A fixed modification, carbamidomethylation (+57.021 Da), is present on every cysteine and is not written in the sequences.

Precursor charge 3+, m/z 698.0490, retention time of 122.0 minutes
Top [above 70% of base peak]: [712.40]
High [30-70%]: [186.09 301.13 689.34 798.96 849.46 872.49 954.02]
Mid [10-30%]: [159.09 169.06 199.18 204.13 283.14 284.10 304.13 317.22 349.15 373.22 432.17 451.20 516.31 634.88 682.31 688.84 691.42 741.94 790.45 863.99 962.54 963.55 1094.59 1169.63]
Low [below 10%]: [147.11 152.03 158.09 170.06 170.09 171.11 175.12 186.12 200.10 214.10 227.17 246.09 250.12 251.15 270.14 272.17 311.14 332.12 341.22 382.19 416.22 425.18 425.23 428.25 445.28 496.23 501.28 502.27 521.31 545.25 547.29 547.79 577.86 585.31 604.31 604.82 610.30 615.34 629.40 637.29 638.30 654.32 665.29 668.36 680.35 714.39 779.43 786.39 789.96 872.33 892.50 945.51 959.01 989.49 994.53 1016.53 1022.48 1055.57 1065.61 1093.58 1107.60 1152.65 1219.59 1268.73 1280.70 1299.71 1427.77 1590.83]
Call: ANYFNTLNLRQQLAQLGK (99%)
Molecular formula: C93H150N28O27 | Calculated mass: 2091.1225 Da | Precursor error: +1.3 ppm | Backbone bonds with an ion: 15 of 17 | Protein match: Ketol-acid reductoisomerase (NADP(+)) (ilvC, P58256) | Protein positions: 2-19 | Organism: Escherichia coli | Neutral mass: 2091.125 Da
Fragment annotation:
872.49: y15++
798.96: y14++
186.09: b2
954.02: y16++
741.94: y13++
169.06: b2-NH3
349.15: b3
317.22: y3
204.13: y2
634.88: y11++
691.42: y12++
790.45: y14-NH3++
283.14: internal YF-CO
516.31: y5
863.99: y15-NH3++
789.96: y14-H2O++
147.11: y1
186.12: y2-H2O
158.09: a2
945.51: y16-NH3++
577.86: y10++
445.28: y4
629.40: y6
332.12: b3-NH3
200.10: internal AQ
311.14: internal YF
521.31: y9++
425.18: internal NYF
341.22: internal LNL
428.25: y4-NH3
1268.73: y11
604.31: b10++
171.11: internal LG

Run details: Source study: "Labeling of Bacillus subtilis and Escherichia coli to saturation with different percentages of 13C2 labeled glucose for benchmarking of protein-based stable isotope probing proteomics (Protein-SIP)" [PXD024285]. Species in the dataset: Escherichia coli and Bacillus subtilis subsp. subtilis 6051-HGW. Experimental condition: strain: K12; material: cells; medium: M9 minimal medium with glucose; treatment: glucose-2-13C labeling; dose: 0% 13C2 glucose (natural abundance). The proteins had been digested by trypsin. Fragmentation was carried out by HCD, with Q Exactive Plus as the instrument.